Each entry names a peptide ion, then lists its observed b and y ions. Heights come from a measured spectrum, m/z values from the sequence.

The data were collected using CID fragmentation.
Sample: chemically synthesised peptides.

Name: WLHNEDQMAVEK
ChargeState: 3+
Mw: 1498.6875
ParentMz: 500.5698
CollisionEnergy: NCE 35
masses: [147.1128,188.1155,219.1184,223.6341,276.1399,276.1554,289.1544,300.1707,340.6612,353.1836,375.2238,398.1747,410.6971,437.2296,446.2609,462.2039,475.2184,527.7242,532.2399,551.2725,563.2427,577.3014,600.7693,612.7770,657.3113,677.2982,680.3151,705.3600,795.3420,820.3869,923.4006,949.4295,1054.4410,1063.4724,1125.4781,1224.5466]
heights: [29,4,4,27,87,87,75,30,83,87,252,468,41,64,804,253,155,159,62,24,108,999,251,32,323,114,58,269,107,84,117,10,5,12,8,1]
ion: ["y1","y3²⁺","b3²⁺","y4²⁺","b4²⁺","y2","y5²⁺","b2","b5²⁺","y6²⁺","y3","b6²⁺","y7²⁺","b3","y4","b7²⁺","y8²⁺","b8²⁺","y9²⁺","b4","b9²⁺","y5","y10²⁺","b10²⁺","y11²⁺","b11²⁺","b5","y6","b6","y7","b7","y8","b8","y9","b9","b10"]

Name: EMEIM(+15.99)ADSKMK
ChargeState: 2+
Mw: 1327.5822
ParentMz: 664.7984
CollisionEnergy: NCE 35
masses: [261.0904,278.1533,340.1758,390.1329,406.2483,413.6935,470.2355,493.2803,503.2170,526.2253,534.7568,591.7456,600.2771,608.3073,650.2524,679.3444,721.2896,826.3798,836.3165,923.3485,939.4638,1051.4435,1068.5063,1182.4839,1199.5469]
heights: [109,150,11,328,63,59,348,692,122,360,431,111,560,405,194,773,62,999,169,68,567,136,350,272,38]
ion: ["b2","y2","y6²⁺","b3","y3","y7²⁺","y8²⁺","y4","b4","b9²⁺","y9²⁺","b10²⁺","y10²⁺","y5","b5","y6","b6","y7","b7","b8","y8","b9","y9","b10","y10"]

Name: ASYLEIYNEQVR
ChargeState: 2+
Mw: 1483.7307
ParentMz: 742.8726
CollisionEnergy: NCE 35
masses: [274.1874,322.1397,402.2459,435.2238,461.2431,525.7643,531.2885,564.2664,582.3064,645.3315,663.8381,677.3505,707.3541,808.3948,840.4138,921.4789,954.4567,1050.5215,1083.4993,1163.6055,1211.5579,1310.6263,1326.6688]
heights: [83,43,150,98,6,10,237,288,47,488,166,458,48,999,238,628,101,490,117,120,106,212,2]
ion: ["y2","b3","y3","b4","y7²⁺","y8²⁺","y4","b5","y9²⁺","y5","y10²⁺","b6","y11²⁺","y6","b7","y7","b8","y8","b9","y9","b10","b11","y10"]

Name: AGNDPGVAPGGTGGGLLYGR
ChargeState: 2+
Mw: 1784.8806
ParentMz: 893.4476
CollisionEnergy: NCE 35
masses: [358.1357,395.2037,455.1885,504.2671,508.2878,512.2100,552.7935,588.3120,611.2784,621.3719,666.3569,678.3933,682.3155,714.8834,735.4148,772.3968,779.3682,792.4363,829.4183,836.3897,950.5054,994.4589,1007.5269,1051.4803,1104.5796,1108.5018,1165.5232,1175.6167,1274.6852,1278.6073,1331.7067,1391.6914,1428.7594,1543.7864,1554.7546,1611.7761]
heights: [18,28,4,1,19,13,13,14,236,6,20,13,426,651,13,28,9,39,11,9,24,14,29,7,999,7,3,546,21,16,17,23,57,2,22,6]
ion: ["b4","y3","b5","y11²⁺","y4","b6","y12²⁺","y13²⁺","b7","y5","y15²⁺","y6","b8","y16²⁺","y7","y17²⁺","b9","y8","y18²⁺","b10","y10","b12","y11","b13","y12","b14","b15","y13","y14","b16","y15","b17","y16","y17","b18","b19"]